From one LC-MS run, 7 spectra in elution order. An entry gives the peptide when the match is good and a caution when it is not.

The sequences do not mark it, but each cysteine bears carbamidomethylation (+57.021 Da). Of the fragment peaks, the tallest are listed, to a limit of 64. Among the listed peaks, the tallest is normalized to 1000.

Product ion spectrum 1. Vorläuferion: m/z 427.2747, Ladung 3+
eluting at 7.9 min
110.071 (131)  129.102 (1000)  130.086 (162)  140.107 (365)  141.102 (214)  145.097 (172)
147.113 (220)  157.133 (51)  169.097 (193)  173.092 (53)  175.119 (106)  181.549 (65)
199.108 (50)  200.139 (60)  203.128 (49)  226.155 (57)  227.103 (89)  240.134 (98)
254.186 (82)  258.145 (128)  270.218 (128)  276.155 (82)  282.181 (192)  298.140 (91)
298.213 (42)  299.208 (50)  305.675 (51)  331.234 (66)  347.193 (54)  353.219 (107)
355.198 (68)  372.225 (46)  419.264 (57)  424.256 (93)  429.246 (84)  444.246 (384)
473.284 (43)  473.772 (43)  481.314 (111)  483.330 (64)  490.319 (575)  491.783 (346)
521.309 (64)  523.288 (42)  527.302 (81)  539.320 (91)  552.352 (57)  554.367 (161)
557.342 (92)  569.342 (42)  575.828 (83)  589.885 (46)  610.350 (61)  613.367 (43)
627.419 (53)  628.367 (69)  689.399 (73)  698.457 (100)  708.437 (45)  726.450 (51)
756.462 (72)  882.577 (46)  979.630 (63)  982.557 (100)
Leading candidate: TAKPK[+56.0262]AAKPK[+56.0262]K
Probability correct: 0.80
Next best: TAKPK[+56.0262]AAK[+56.0262]PKK (0.10)
The site of the modification is ambiguous.
Fragment assignments (first sequence):
129.102: y1-H2O
490.319: y8 2+
147.113: y1
145.097: a2
130.086: y1-NH3
554.367: y9 2+
481.314: int(AKPK[+56.0262])
353.219: int(PK[+56.0262]A)
698.457: y6
424.256: int(PK[+56.0262]AA)
331.234: y2
979.630: y8
552.352: int(PK[+56.0262]AAK)
173.092: b2
627.419: y5
882.577: y7
589.885: y10 2+

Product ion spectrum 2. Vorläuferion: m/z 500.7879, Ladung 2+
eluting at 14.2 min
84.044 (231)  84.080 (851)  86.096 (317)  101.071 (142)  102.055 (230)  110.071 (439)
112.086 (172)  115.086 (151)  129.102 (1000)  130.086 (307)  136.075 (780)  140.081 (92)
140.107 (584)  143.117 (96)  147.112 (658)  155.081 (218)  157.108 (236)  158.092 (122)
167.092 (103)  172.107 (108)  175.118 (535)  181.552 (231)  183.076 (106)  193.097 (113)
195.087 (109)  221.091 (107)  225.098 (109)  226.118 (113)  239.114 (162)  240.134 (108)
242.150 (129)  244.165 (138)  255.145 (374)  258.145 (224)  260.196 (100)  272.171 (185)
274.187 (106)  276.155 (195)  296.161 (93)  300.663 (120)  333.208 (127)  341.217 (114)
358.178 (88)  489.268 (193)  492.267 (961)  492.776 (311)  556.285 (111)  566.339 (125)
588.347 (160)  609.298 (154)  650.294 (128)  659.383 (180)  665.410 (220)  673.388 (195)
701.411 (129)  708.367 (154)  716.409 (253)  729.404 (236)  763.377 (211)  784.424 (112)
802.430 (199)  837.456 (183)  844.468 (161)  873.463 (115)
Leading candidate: RQPK[+56.0262]YPR
Probability correct: 0.90
Chemical formula: C45H73N15O11
Backbone bonds with an ion: 5 of 6
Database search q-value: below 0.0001
Order not shown by the fragments: P3-K4
Fragment assignments:
136.075: imm(Y)
175.118: y1
255.145: y2-NH3
716.409: y5
729.404: b5
157.108: y1-H2O
84.044: imm(Q-NH3)
272.171: y2
112.086: imm(R-NH3)
844.468: y6
101.071: imm(Q)
701.411: a5
566.339: b4
158.092: y1-NH3

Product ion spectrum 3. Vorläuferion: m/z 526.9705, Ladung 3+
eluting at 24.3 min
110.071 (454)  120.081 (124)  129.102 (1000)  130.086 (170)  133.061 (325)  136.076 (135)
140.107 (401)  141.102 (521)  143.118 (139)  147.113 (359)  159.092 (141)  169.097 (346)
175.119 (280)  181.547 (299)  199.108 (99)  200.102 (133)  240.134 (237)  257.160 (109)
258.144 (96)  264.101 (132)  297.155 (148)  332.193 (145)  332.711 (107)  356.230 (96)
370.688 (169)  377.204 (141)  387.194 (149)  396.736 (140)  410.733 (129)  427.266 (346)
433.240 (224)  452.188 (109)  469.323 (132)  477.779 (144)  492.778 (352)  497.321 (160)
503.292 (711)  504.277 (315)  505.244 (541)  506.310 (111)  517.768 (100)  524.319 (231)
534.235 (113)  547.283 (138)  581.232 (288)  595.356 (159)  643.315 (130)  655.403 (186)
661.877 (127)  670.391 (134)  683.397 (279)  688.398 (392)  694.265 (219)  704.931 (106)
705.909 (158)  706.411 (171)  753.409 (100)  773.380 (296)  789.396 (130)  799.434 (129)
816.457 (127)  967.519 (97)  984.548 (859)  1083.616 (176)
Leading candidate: APAQKVPAQK[+56.0262]ATGQK
Probability correct: 0.90
Chemical formula: C69H119N21O21
Backbone bonds with an ion: 11 of 14
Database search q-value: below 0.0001
Order not shown by the fragments: Q4-K5, P7-A8, G13-Q14
Fragment assignments:
129.102: y1-H2O
984.548: y9
503.292: y14 3+
141.102: a2
688.398: y6
147.113: y1
492.778: y9 2+
169.097: b2
427.266: int(AQKV)
504.277: y5
240.134: b3
524.319: int(PAQKV)
433.240: y4
1083.616: y10
706.411: y13 2+ 13C
130.086: y1-NH3
595.356: b6
705.909: y13 2+
297.155: int(PAQ)
332.193: y3
670.391: y12 2+
799.434: y7-NH3
816.457: y7
661.877: y12-NH3 2+
257.160: y2-H2O
967.519: y9-NH3
258.144: y2-NH3
356.230: int(QKV)

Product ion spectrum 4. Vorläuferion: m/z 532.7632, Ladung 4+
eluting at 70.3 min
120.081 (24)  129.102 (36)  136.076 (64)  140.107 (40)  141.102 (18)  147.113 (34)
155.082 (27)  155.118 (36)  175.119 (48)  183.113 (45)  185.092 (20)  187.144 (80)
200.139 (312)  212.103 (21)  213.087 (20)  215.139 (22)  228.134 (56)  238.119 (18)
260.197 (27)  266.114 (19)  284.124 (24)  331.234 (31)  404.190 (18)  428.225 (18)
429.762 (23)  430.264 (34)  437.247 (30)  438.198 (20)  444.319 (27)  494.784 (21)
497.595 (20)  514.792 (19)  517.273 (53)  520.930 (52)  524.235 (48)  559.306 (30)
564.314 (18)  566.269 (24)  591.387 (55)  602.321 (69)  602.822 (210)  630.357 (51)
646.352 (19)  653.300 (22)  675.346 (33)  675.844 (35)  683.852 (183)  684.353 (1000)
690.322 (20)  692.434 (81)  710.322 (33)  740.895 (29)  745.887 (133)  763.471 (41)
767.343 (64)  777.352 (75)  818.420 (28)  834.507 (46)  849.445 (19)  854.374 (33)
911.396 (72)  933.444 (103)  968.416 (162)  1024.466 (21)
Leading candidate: TLK[+56.0262]GHTDSVQDISFDHSGK
Probability correct: 0.35
Fragment assignments:
187.144: a2
777.352: y7
129.102: y1-H2O
147.113: y1
120.081: imm(F)
215.139: b2
690.322: y6
428.225: y4

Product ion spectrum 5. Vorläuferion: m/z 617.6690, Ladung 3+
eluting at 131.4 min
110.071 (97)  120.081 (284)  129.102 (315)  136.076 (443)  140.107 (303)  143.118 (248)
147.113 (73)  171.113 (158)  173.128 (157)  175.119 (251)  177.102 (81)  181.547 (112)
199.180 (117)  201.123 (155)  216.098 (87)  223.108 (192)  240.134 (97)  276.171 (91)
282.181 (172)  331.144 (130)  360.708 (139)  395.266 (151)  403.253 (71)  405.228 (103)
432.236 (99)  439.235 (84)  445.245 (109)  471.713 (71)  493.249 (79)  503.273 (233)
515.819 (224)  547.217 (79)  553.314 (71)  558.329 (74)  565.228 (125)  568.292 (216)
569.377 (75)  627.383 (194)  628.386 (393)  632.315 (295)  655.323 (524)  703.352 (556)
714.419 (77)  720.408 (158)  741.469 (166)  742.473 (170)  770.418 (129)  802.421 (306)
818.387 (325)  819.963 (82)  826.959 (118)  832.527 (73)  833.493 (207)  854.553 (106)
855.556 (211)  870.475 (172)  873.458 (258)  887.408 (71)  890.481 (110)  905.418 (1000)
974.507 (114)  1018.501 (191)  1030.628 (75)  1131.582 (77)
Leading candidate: FKYPK[+56.0262]LISYSYMVR
Probability correct: 0.90
Chemical formula: C90H135N19O21S
Backbone bonds with an ion: 10 of 13
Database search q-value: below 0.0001
Order not shown by the fragments: F1-K2, P4-K5, M12-V13
Fragment assignments:
905.418: y7
655.323: y5
136.076: imm(Y)
818.387: y6
120.081: imm(F)
175.119: y1
568.292: y4
833.493: b6
1018.501: y8
720.408: b5
395.266: int(PK[+56.0262]L)
360.708: b5 2+
445.245: int(YPK[+56.0262])
405.228: y3
276.171: b2
439.235: b3
1131.582: y9
558.329: int(YPK[+56.0262]L)
887.408: y7-H2O

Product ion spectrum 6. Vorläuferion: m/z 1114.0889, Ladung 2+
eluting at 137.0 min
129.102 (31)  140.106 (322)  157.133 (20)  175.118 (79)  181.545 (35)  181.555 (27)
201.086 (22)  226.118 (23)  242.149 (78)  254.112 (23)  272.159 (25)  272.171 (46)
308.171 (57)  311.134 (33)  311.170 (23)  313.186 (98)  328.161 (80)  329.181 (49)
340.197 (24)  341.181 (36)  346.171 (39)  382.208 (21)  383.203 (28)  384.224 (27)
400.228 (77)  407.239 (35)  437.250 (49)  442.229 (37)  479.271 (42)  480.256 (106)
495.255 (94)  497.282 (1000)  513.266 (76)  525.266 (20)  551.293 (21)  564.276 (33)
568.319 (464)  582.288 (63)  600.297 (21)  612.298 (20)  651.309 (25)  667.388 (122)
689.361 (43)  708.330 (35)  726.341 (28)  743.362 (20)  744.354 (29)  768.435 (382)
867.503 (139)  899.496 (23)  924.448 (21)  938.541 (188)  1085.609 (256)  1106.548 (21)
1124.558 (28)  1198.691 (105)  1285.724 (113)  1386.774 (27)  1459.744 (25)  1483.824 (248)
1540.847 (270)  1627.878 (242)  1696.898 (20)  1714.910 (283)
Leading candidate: EAAGK[+56.0262]SSGPTSLFAVTVAPPGAR
Probability correct: 0.90
Chemical formula: C98H159N27O32
Backbone bonds with an ion: 17 of 22
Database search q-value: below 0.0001
Order not shown by the fragments: E1-A2, A3-K5, P20-A22
Fragment assignments:
497.282: y5
568.319: y6
768.435: y8
1714.910: y18
1540.847: y16
1085.609: y11
1483.824: y15
1627.878: y17
938.541: y10
867.503: y9
667.388: y7
1285.724: y13
480.256: y5-NH3
1198.691: y12
313.186: int(AGK[+56.0262])
495.255: b5-H2O
175.118: y1
242.149: int(GK[+56.0262])
400.228: y4
513.266: b5
582.288: b6-H2O
329.181: int(GK[+56.0262]S)
311.134: b4-H2O
744.354: b8
726.341: b8-H2O
1124.558: b12-H2O
383.203: y4-NH3
384.224: int(AAGK[+56.0262])
1386.774: y14
1459.744: b15
272.159: int(K[+56.0262]S)
226.118: int(PGA)
311.170: int(GK[+56.0262]S-H2O)
254.112: b3-H2O
201.086: b2
924.448: b10-H2O
551.293: y6-NH3
600.297: b6
1696.898: y18-H2O

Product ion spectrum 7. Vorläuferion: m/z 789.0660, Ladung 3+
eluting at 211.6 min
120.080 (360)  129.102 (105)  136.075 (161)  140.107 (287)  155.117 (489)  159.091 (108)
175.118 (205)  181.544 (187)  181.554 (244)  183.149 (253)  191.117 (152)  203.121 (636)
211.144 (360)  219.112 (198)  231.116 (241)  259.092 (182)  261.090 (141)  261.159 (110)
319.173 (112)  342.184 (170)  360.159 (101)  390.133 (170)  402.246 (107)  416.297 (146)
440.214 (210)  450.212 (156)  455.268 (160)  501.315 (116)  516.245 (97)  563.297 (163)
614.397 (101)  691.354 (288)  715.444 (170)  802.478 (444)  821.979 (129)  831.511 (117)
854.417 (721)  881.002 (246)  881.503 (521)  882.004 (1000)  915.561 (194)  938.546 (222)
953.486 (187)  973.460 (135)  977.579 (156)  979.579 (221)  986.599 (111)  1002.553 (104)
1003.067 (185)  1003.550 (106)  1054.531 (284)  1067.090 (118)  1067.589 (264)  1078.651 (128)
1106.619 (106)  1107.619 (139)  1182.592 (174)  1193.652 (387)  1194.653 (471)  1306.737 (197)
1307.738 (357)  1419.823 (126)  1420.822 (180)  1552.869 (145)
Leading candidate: FAN[+0.9840]SLPINDPLQTVYQLMSGR
Probability correct: 0.80
Next best: FANSLPIN[+0.9840]DPLQTVYQLMSGR (0.10)
The site of the modification is ambiguous.
Fragment assignments (first sequence):
854.417: y7
120.080: imm(F)
691.354: y6
1054.531: y9
440.214: int(PIND)
175.118: y1
219.112: b2
953.486: y8
1182.592: y10
563.297: y5
136.075: imm(Y)
450.212: y4
191.117: a2
973.460: b9
319.173: y3
516.245: b5-H2O

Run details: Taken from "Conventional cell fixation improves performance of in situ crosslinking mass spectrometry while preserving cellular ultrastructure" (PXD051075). Organisms in this study: Escherichia coli and Homo sapiens. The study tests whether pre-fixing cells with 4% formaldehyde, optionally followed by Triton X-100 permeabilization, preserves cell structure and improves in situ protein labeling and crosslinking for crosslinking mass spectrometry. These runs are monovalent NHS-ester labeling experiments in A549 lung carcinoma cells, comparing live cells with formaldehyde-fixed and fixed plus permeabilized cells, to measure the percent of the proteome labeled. Sample details: strain: A549; material: cells; treatment: 4% formaldehyde fixation; dose: 1 mM labeling reagent; time: 30 min labeling; medium: Ham's F-12K with 10% FBS. Protein digestion was performed with trypsin. The fragmentation method was HCD, and the measurements were made on Orbitrap Eclipse.